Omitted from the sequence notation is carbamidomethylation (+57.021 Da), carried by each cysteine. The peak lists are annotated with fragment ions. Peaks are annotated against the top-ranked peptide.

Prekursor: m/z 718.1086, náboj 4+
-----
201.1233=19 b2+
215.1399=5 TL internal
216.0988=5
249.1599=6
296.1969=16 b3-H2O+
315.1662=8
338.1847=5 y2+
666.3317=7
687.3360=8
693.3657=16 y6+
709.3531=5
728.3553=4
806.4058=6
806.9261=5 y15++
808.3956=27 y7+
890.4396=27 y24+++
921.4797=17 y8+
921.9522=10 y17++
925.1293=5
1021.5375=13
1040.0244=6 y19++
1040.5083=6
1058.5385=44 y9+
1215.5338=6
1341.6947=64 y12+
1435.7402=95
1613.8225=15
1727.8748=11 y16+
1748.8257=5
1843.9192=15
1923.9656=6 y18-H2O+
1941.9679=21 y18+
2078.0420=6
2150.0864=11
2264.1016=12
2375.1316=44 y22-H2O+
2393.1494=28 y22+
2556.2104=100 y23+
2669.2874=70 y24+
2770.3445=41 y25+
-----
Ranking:
1) VTLYQDAHVDDGTLPSVHLDGGIQYR 99%
PTMs: none
Formula: C126H193N35O42
Calculated mass: 2868.4042 Da
Precursor mass error: +0.4 ppm
Matched intensity: 71%
Cleavages seen: 15 of 25
Neutral mass: 2868.405 Da

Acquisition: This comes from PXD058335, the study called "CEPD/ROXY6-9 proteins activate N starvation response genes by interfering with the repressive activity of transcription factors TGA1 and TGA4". Taxonomy: Arabidopsis thaliana. Conditions of this sample: strain: Col-0; material: root; treatment: biotin 150 µM, 1 h; extract: streptavidin pull-down of biotinylated proteins. Proteolysis: trypsin. MS/MS acquired on Q Exactive HF. Fragment peaks have been charge-reduced to 1+ wherever their charge could be determined.